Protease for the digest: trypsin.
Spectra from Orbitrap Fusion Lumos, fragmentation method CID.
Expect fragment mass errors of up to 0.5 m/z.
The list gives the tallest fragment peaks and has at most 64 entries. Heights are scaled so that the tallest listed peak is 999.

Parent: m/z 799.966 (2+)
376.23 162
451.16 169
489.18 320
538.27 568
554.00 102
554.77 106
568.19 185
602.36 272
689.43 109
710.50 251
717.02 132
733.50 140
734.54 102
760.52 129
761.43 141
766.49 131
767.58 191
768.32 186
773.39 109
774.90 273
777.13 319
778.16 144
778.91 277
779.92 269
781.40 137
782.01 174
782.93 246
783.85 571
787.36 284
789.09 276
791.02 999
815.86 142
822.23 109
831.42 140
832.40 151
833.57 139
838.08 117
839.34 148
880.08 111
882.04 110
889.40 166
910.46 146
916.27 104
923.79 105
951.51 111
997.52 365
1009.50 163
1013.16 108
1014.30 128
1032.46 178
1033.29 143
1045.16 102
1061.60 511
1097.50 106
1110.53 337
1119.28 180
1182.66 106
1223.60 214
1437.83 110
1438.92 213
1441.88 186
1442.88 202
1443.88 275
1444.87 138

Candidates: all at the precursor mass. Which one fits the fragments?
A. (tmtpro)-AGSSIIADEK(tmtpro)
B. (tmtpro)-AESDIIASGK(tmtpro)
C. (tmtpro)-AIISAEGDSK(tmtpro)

The peptide is (tmtpro)-AIISAEGDSK(tmtpro) (C). Ion types: b and y; matched: 5 for A, 4 for B and 15 for C.

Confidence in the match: near certain
Identified fragments:
| m/z | ion |
|---|---|
| 376.23 | b1 |
| 451.16 | y1 |
| 489.18 | b2 |
| 538.27 | y2 |
| 602.36 | b3 |
| 689.43 | b4 |
| 760.52 | b5 |
| 791.02 | precursor-H2O(2+) |
| 839.34 | y5 |
| 889.40 | b6 |
| 910.46 | y6 |
| 997.52 | y7 |
| 1061.60 | b8 |
| 1110.53 | y8 |
| 1223.60 | y9 |